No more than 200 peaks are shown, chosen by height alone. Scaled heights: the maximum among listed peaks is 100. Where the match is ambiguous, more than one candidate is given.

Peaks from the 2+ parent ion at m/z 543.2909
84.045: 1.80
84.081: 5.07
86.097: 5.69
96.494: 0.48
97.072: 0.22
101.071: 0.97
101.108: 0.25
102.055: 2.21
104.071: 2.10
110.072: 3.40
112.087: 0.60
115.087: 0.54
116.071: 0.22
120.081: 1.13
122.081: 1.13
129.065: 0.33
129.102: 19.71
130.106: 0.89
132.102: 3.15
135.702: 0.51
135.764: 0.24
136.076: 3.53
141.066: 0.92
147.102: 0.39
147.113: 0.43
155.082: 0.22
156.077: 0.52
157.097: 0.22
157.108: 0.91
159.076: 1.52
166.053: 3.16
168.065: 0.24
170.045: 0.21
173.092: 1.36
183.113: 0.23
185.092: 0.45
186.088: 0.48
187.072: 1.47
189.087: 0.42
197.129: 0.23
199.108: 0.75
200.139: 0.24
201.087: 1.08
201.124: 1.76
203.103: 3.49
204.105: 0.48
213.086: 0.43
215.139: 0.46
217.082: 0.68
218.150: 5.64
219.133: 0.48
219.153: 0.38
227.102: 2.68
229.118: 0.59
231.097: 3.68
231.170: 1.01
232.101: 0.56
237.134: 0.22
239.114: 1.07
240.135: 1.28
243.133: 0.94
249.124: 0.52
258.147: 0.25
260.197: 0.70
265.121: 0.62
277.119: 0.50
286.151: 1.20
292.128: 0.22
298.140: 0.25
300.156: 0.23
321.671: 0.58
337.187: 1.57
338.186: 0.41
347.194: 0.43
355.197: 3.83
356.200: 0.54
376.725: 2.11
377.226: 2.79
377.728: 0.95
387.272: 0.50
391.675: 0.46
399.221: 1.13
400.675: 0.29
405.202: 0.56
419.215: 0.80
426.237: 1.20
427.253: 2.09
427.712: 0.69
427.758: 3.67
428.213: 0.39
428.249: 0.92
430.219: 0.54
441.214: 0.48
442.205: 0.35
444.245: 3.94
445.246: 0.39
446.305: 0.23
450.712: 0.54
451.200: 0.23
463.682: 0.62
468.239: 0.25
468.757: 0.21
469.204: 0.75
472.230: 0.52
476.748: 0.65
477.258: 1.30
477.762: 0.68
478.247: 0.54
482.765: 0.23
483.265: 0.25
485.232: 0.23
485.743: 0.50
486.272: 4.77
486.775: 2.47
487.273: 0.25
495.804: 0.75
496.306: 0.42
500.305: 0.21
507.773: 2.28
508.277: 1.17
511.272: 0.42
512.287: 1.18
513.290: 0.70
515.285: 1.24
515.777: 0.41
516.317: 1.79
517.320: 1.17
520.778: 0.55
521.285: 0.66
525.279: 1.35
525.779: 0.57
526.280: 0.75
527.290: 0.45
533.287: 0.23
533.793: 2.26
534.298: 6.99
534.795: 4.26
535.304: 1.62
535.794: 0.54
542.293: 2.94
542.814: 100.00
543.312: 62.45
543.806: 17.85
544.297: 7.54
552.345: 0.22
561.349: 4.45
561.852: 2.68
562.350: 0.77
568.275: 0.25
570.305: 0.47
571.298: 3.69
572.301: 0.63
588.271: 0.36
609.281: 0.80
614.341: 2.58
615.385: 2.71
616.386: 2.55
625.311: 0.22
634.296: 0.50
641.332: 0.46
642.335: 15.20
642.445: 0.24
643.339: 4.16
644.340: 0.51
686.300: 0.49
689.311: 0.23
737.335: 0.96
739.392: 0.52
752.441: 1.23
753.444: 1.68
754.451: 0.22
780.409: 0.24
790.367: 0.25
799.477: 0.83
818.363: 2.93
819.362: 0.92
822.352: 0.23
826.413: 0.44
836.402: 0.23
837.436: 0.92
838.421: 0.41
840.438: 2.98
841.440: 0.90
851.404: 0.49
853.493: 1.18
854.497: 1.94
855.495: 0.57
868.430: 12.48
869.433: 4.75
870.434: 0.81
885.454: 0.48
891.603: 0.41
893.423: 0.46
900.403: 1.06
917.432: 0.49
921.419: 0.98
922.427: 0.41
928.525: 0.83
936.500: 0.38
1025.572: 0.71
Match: REWVAPEKA
Confidence in the match: 0.99
PTMs: none; Mass error: +0.6 ppm; Bonds covered: 6 of 8; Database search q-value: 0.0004
Fragment assignments: 84.045 is imm(E-H2O), 84.081 is imm(K-NH3), 101.108 is imm(K), 102.055 is imm(E), 112.087 is imm(R-NH3), 200.139 is y2-H2O, 201.124 is y2-NH3, 218.150 is y2, 219.153 is y2 13C, 258.147 is y5^2, 286.151 is b2, 298.140 is int APE, 321.671 is b5^2, 337.187 is int PEK-H2O, 347.194 is y3, 355.197 is int PEK, 356.200 is int PEK 13C, 426.237 is y4-H2O, 444.245 is y4, 445.246 is y4 13C, 472.230 is b3, 515.285 is y5, 571.298 is b4, 572.301 is b4 13C, 614.341 is a5, 625.311 is b5-NH3, 642.335 is b5, 643.339 is b5 13C, 644.340 is b5 13C2, 739.392 is b6, 840.438 is a7, 841.440 is a7 13C, 851.404 is b7-NH3, 868.430 is b7, 869.433 is b7 13C, 870.434 is b7 13C2

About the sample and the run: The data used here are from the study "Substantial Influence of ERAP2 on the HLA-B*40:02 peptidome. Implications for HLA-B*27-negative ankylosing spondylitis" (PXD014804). Sampled organism(s): Homo sapiens. Sample details: strain: HMy2.C1R transfected with HLA-B*40:02; material: B lymphoblastoid cells; extract: HLA class I-bound peptides (W6/32 immunoaffinity, acid elution). No protease step here; the peptides were measured undigested. These are HCD spectra acquired on Q Exactive.